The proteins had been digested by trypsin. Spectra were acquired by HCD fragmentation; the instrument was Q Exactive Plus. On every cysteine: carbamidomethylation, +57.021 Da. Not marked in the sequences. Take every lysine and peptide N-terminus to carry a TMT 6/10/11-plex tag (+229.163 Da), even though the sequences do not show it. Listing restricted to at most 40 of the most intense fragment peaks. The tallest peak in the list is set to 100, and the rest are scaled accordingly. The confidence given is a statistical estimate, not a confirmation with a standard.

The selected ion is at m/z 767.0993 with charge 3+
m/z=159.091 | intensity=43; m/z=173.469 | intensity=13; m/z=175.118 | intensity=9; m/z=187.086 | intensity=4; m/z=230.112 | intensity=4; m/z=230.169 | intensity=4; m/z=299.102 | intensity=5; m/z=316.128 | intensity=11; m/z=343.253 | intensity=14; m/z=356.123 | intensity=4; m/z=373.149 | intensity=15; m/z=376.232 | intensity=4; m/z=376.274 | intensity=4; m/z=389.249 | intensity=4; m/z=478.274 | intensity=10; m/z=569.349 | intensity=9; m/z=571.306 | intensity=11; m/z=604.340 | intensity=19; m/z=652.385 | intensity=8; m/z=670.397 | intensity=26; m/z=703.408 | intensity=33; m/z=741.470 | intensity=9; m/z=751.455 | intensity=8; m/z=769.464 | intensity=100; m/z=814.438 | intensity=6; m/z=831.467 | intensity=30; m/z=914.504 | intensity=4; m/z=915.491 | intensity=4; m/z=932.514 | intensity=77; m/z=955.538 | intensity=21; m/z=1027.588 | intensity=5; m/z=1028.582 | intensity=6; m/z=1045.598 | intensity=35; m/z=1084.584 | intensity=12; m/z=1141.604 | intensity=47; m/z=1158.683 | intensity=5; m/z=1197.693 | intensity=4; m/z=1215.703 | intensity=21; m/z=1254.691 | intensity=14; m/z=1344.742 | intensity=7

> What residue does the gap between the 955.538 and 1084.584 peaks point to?
Observed difference: 129.046. Matching residue: glutamate (E). Residue mass: 129.043.

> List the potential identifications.
1. LPETVWEGLLTQVNTTLR	99%

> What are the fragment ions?
769.464 (b5), 932.514 (y8), 1141.604 (b8), 159.091 (imm W), 1045.598 (y9), 703.408 (y6), 831.467 (y7), 670.397 (b4), 955.538 (b6), 1215.703 (y11), 604.340 (y5), 373.149 (internal WEG), 343.253 (b1), 1254.691 (b9), 1084.584 (b7), 316.128 (internal WE), 741.470 (a5), 569.349 (b3), 175.118 (y1), 652.385 (b4-H2O), 751.455 (b5-H2O), 1344.742 (y12), 814.438 (y7-NH3), 1028.582 (y9-H2O iso1), 1158.683 (y10), 1027.588 (y9-H2O), 230.112 (internal TQ), 389.249 (y3), 230.169 (cleaved tag), 915.491 (y8-NH3), 914.504 (y8-H2O), 1197.693 (y11-H2O)

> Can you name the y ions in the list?
y1, y3, y5, y6, y7, y8, y9, y10, y11 and y12.

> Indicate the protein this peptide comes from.
BTB domain-containing protein (CTHT_0064460, G0SEP3, Chaetomium thermophilum), residues 243 to 260.

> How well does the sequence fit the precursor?
The calculated m/z comes out at 767.1002, for an error of -1.1 ppm.

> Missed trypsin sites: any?
No.